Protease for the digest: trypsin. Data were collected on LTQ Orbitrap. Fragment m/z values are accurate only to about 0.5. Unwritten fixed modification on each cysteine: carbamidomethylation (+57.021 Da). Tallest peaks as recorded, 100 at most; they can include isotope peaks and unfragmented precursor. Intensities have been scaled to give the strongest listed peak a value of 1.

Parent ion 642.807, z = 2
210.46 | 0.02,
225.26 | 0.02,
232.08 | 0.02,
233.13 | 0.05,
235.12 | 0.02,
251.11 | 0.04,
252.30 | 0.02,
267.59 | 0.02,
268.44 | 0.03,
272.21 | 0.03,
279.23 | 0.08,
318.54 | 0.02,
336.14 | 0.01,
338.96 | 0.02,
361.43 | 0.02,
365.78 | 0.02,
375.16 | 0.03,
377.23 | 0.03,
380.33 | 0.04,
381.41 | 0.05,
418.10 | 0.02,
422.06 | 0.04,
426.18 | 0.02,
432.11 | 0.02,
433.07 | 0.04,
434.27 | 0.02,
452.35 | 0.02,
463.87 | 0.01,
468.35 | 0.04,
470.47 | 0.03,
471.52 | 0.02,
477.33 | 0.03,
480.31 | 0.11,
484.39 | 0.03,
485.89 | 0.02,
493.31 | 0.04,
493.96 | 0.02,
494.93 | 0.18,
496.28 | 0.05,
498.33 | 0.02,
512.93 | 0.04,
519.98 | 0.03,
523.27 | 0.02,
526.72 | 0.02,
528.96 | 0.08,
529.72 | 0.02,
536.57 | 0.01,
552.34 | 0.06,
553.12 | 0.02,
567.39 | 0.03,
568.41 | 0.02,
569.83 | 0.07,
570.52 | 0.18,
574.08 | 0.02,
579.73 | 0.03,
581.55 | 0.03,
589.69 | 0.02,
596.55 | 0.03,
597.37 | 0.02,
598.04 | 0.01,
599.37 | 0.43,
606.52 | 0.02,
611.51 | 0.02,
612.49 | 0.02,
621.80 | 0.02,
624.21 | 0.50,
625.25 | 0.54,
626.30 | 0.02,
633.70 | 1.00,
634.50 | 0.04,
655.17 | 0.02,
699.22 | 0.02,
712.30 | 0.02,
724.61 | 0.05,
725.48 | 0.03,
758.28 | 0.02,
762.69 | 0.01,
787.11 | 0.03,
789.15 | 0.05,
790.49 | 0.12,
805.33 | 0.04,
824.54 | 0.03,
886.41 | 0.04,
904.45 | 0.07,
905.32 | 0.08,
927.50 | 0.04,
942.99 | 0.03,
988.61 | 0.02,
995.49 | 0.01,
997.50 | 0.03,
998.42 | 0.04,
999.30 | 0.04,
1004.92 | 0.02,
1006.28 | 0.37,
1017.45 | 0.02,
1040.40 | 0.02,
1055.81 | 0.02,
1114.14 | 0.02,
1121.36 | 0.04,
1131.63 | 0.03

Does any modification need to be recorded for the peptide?
The answer is yes: a heavy SILAC label on K10.

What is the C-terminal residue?
It is lysine (K).

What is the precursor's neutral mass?
1283.599 Da, found by subtracting 1.00728 from the m/z and multiplying the difference by 2.

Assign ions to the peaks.
381.41 -> y3, 480.31 -> y4, 790.49 -> y6, 1006.28 -> y8, 279.23 -> b2, 380.33 -> b3, 805.33 -> b6, 904.45 -> b7, 477.33 -> b4-H2O, 624.21 -> b5-H2O, 886.41 -> b7-H2O, 494.93 -> y8-H2O²⁺ or b4, 633.70 -> precursor-H2O²⁺

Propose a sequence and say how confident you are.
* YDTDFYVLDK[Label:13C(6)]	99%

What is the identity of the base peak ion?
What appears at m/z 633.70 is precursor-H2O²⁺, namely the whole peptide after loss of water.

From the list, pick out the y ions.
y3, y4, y6 and y8.

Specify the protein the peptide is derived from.
Aspartate--tRNA ligase, cytoplasmic (Dars1, Q922B2), residues 384 to 393.

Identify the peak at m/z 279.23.
For m/z 279.23, the assignment is b2: the first 2 residues (YD), charge 1+.